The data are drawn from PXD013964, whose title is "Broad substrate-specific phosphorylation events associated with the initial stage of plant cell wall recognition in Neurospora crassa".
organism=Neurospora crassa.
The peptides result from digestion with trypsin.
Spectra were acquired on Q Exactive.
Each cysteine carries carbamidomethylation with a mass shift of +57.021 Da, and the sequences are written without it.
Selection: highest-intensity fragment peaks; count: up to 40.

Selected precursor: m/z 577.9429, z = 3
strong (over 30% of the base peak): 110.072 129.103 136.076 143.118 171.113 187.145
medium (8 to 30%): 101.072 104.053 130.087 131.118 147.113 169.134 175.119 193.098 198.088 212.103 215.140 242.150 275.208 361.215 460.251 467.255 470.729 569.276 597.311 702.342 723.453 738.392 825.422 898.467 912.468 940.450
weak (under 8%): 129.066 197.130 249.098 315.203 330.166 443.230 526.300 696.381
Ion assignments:
147.113,y1 +K
275.208,y2 +K
723.453,y6
171.113,b2 +AV
242.150,b3 +A
129.103,y1-H2O
130.087,y1-NH3
143.118,a2
110.072,immonium H
Interpretation: AVASSGDCCTPTHLKK (confidence 0.90)
Formula: C70H118N22O25S2; Calculated mass: 1730.8080 Da; Intensity explained: 46%; Protein: 4a-hydroxytetrahydrobiopterin dehydratase (NCU06401, Q7S9E6); Precursor neutral mass: 1730.807 Da